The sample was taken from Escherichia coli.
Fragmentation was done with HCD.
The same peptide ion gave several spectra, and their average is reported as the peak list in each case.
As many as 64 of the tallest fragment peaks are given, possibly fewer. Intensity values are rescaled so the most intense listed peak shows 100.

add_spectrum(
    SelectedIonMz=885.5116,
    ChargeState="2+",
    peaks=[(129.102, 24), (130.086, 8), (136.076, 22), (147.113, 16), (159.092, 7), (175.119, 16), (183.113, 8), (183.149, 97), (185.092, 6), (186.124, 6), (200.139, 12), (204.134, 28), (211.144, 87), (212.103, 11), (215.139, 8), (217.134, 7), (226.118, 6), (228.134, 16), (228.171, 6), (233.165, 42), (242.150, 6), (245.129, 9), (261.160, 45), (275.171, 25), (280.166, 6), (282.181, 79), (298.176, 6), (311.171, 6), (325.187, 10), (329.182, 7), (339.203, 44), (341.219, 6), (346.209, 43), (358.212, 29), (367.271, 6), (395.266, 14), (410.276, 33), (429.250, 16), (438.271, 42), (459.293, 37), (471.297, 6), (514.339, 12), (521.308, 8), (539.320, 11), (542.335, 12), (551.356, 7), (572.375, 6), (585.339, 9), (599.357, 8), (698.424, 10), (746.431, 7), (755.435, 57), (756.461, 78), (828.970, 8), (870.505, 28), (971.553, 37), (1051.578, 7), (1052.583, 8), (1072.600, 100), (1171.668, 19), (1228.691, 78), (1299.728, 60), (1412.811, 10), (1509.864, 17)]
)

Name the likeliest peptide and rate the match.
- IFPLAGVTTNPSIIAAGK (confidence 0.99)

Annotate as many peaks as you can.
1072.600 = y11, 183.149 = internal PL-CO, 211.144 = internal PL, 282.181 = internal PLA, 756.461 = y8, 1228.691 = y13, 1299.728 = y14, 755.435 = y16²⁺, 261.160 = b2, 339.203 = internal PLAG, 346.209 = y4, 233.165 = a2, 438.271 = internal PLAGV, 459.293 = y5, 971.553 = y10, 358.212 = b3, 870.505 = y9, 204.134 = y2, 275.171 = y3, 129.102 = y1-H2O, 1171.668 = y12, 1509.864 = y16, 147.113 = y1, 429.250 = internal FPLA, 228.134 = internal AGV, 542.335 = b5, 514.339 = a5, 212.103 = internal NP, 539.320 = internal PLAGVT, 1412.811 = y15, 698.424 = b7, 245.129 = internal FP, 130.086 = y1-NH3, 828.970 = y17²⁺, 599.357 = b6, 746.431 = y16-H2O²⁺, 329.182 = y4-NH3, 217.134 = internal FP-CO, 280.166 = internal PSI-H2O, 242.150 = internal LAG, 341.219 = internal LAGV, 185.092 = internal PS, 471.297 = b4, 572.375 = y6, 298.176 = internal PSI, 186.124 = y2-H2O

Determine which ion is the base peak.
What appears at m/z 1072.600 is y11, namely the last 11 residues (TTNPSIIAAGK), charge 1+.

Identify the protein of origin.
Fructose-6-phosphate aldolase 1 (fsaA, P78055), residues 19 to 36.

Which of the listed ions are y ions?
y1, y2, y3, y4, y5, y6, y8, y9, y10, y11, y12, y13, y14, y15, y16 and y17.